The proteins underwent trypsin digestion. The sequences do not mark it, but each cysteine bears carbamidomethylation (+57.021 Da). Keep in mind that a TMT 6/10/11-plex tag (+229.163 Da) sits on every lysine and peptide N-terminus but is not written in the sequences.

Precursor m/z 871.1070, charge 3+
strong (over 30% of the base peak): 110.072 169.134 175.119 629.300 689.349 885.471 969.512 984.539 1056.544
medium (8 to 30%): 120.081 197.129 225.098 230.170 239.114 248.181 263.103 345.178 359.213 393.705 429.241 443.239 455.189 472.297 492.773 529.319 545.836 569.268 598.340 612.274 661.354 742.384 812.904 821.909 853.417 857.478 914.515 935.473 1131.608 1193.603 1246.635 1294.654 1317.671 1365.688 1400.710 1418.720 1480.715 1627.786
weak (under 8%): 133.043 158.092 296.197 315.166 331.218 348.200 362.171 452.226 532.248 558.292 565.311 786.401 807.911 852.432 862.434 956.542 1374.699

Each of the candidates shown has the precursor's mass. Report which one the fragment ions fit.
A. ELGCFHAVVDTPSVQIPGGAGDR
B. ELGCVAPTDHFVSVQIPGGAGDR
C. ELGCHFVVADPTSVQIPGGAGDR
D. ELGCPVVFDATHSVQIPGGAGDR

D, which is ELGCPVVFDATHSVQIPGGAGDR.

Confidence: 0.99
Ions assigned: 110.072 (immonium H), 120.081 (immonium F), 133.043 (immonium C(cam)), 158.092 (y1-NH3), 169.134 (PV-CO internal), 175.119 (y1), 197.129 (PV internal), 225.098 (HS internal), 230.170 (cleaved tag), 239.114 (TH internal), 263.103 (FD internal), 296.197 (PVV internal), 315.166 (SVQ internal), 331.218 (a1), 359.213 (b1), 362.171 (VFD internal), 452.226 (HSVQ internal), 455.189 (PGGAGD internal), 472.297 (b2), 529.319 (b3), 532.248 (y6), 558.292 (PVVFD internal), 612.274 (y7-NH3), 629.300 (y7), 661.354 (a4), 689.349 (b4), 742.384 (y8), 786.401 (b5), 812.904 (b13-H2O^2), 821.909 (b13^2), 852.432 (y9-H2O), 853.417 (y9-NH3), 857.478 (a6), 862.434 (b14-H2O^2), 885.471 (b6), 935.473 (b15^2), 956.542 (a7), 969.512 (y10), 984.539 (b7), 1056.544 (y11), 1131.608 (b8), 1193.603 (y12), 1246.635 (b9), 1294.654 (y13), 1317.671 (b10), 1365.688 (y14), 1400.710 (b11-H2O), 1418.720 (b11), 1480.715 (y15), 1627.786 (y16)